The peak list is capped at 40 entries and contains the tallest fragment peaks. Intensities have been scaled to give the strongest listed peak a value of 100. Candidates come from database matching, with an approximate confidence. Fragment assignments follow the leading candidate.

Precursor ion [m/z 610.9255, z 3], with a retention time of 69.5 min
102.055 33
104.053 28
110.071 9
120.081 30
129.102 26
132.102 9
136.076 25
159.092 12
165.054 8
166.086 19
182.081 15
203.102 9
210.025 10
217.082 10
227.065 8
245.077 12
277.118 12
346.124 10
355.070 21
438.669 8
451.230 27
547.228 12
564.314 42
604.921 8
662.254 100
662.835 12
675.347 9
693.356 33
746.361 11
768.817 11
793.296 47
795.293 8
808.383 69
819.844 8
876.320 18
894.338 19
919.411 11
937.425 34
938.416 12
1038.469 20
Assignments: 166.086 y1+, 451.230 y3+, 564.314 y4+, 693.356 y5+, 808.383 y6+, 937.425 y7+, 1038.469 y8+, 547.228 b4+, 662.254 b5+, 793.296 b6+, 894.338 b7+, 768.817 b12++, 277.118 y2-H2O+, 675.347 y5-H2O+, 919.411 y7-H2O+, 438.669 b7-H2O++, 604.921 precursor-H2O+++, 217.082 int. ED-CO, 227.065 int. ED-H2O, 245.077 int. ED, 346.124 int. TED, 102.055 Imm-E, 104.053 Imm-M, 120.081 Imm-F
Plausible peptides:
* RC[Carbamidomethyl]TEDMTEDELREF	0.99
Formula: C73H115N21O30S2
Error: -0.7 ppm
Intensity explained: 74%
Backbone bonds with an ion: 10 of 13
From protein: TAR DNA-binding protein 43 (TARDBP, Q13148)
Precursor neutral mass: 1829.755 Da
Specificity: one end was not made by the enzyme
Stretches of unproven order: R1-E4

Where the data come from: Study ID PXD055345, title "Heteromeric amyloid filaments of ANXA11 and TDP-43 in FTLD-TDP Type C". The sample originates from Homo sapiens. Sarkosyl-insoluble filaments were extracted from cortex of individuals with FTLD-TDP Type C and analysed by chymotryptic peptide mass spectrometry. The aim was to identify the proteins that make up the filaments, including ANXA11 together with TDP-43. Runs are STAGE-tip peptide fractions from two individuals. Conditions of this sample: material: prefrontal cortex, sarkosyl-insoluble filament extract; clinical group: FTLD-TDP type C; extract: sarkosyl-insoluble, chymotrypsin digest; fraction: 1. enzyme=chymotrypsin. The instrument was Q Exactive Plus, and the fragmentation method was HCD.